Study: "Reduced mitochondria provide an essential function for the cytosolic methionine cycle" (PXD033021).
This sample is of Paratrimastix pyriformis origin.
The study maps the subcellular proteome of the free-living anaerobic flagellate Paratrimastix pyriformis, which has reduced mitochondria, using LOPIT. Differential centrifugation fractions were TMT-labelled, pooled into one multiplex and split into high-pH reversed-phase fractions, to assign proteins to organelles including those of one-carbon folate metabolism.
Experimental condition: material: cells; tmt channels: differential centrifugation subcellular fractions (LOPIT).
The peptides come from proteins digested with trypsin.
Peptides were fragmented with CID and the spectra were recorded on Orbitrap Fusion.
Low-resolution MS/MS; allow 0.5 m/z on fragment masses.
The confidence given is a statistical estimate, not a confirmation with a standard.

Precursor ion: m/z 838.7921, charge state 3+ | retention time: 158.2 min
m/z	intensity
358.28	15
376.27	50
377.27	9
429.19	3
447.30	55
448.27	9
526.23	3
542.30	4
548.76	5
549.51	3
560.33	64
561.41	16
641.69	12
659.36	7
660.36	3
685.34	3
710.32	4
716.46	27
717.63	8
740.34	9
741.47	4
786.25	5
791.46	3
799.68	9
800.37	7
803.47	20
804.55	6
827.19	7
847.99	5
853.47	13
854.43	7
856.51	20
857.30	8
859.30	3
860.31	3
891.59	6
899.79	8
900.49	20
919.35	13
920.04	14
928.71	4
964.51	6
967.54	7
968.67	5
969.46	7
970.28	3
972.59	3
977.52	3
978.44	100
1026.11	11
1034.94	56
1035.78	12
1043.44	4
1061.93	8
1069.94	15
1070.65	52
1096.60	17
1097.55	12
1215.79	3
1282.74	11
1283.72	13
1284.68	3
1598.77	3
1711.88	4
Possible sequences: {"(tmt)-QPADVLNEWSNDLSGVLAK(tmt)": 0.99}
Modifications: a TMT 6/10/11-plex tag on the N-terminus and a TMT 6/10/11-plex tag on K19
Calculated mass: 2513.3531 Da
Precursor error: +0.5 ppm
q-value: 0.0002
Protein match: 26S proteasome non-ATPase regulatory subunit 12 (PAPYR_10374, A0ABQ8U633)
Residues the ladder does not order: Q1-A3, D4-V5, N11-D12
Matched peaks:
  376.27 y1+
  447.30 y2+
  560.33 y3+
  659.36 y4+
  716.46 y5+
  803.47 y6+
  526.23 b3+
  740.34 b5+
  853.47 b6+
  967.54 b7+
  1096.60 b8+
  1282.74 b9+
  641.69 b9++
  685.34 b10++
  1598.77 b12+
  799.68 b12++
  1711.88 b13+
  856.51 b13++
  899.79 b14++
  978.44 b16++
  1034.94 b17++
  1069.94 b18++
  542.30 y3-H2O+
  919.35 b15-H2O++
  358.28 b1+ or y1-H2O+
  377.27 y1+ iso1
  448.27 y2+ iso1
  561.41 y3+ iso1
  660.36 y4+ iso1
  717.63 y5+ iso1
  741.47 b5+ iso1
  804.55 y6+ iso1
  854.43 b6+ iso1
  968.67 b7+ iso1
  1097.55 b8+ iso1